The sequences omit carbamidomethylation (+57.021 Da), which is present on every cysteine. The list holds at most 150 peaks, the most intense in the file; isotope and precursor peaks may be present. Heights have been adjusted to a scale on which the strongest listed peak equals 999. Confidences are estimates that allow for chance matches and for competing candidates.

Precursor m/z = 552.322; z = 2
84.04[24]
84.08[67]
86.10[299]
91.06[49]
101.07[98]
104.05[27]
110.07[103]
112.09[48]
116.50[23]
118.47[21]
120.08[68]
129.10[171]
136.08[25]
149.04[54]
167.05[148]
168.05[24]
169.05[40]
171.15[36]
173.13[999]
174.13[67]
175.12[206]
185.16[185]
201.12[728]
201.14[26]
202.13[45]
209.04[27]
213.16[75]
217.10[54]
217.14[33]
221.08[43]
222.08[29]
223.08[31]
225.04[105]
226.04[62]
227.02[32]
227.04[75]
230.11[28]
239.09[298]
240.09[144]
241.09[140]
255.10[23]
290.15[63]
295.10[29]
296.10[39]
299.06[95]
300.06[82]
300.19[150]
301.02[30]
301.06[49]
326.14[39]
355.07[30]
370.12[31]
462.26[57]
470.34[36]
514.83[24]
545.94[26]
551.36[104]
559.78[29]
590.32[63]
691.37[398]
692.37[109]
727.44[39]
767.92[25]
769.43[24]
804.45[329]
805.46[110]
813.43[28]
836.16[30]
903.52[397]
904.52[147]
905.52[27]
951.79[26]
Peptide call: TVVITQSSIR, probability 99%
Modified residues: none
Molecular formula: C47H86N14O16
Explained intensity: 62%
Backbone bonds with an ion: 6 of 9
Source protein: Putative Helicase (C-terminal) (NITMOv2_2415, A0A0K2GCZ6)
Location: 125-134
Protein's organism: Nitrospira moscoviensis
Measured neutral mass: 1102.629 Da
Fragment assignments:
| m/z | ion |
|---|---|
| 84.04 | imm. Q-NH3 |
| 86.10 | imm. L/I |
| 101.07 | imm. Q |
| 112.09 | imm. R-NH3 |
| 173.13 | a2 |
| 174.13 | a2 iso1 |
| 175.12 | y1 |
| 185.16 | int VI-CO |
| 201.12 | b2 |
| 202.13 | b2 iso1 |
| 213.16 | int VI |
| 230.11 | int TQ |
| 300.19 | b3 |
| 462.26 | y4 |
| 590.32 | y5 |
| 691.37 | y6 |
| 692.37 | y6 iso1 |
| 804.45 | y7 |
| 805.46 | y7 iso1 |
| 903.52 | y8 |
| 904.52 | y8 iso1 |
| 905.52 | y8 iso2 |

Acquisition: The sample analysed here came from Nitrospira moscoviensis. Conditions of this sample: run type: fraction series; strain: M-1; genome: NZ_CP011801.1; material: cells; medium: NOB mineral salts medium with nitrite; setting: membrane bioreactor, steady state; extract: soluble protein fraction, high pH reversed-phase fractionated; fraction: high pH fraction 4. Enzyme used for proteolysis: trypsin. The instrument used was Q Exactive.